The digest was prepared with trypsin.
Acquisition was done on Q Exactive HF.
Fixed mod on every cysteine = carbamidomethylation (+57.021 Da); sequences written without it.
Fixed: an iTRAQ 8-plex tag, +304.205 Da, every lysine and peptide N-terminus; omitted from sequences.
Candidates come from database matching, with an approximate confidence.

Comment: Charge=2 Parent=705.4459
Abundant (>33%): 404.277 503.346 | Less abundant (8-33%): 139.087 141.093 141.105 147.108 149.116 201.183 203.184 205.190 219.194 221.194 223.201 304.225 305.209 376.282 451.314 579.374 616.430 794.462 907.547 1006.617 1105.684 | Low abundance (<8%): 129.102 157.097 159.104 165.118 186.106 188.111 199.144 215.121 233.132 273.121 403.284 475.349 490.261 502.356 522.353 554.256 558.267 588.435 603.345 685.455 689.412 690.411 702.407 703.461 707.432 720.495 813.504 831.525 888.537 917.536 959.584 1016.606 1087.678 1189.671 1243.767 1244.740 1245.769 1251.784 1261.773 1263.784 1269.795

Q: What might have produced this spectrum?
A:
1) VVLSQGAK [confident, 99%]

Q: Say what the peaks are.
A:
305.209 → cleaved tag
376.282 → a1
404.277 → b1
451.314 → y1
475.349 → a2
503.346 → b2
522.353 → y2
579.374 → y3
588.435 → a3
616.430 → b3
685.455 → b4-H2O
690.411 → y4-NH3
703.461 → b4
707.432 → y4
794.462 → y5
813.504 → b5-H2O
831.525 → b5
888.537 → b6
907.547 → y6
959.584 → b7
1006.617 → y7

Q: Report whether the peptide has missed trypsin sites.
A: Zero.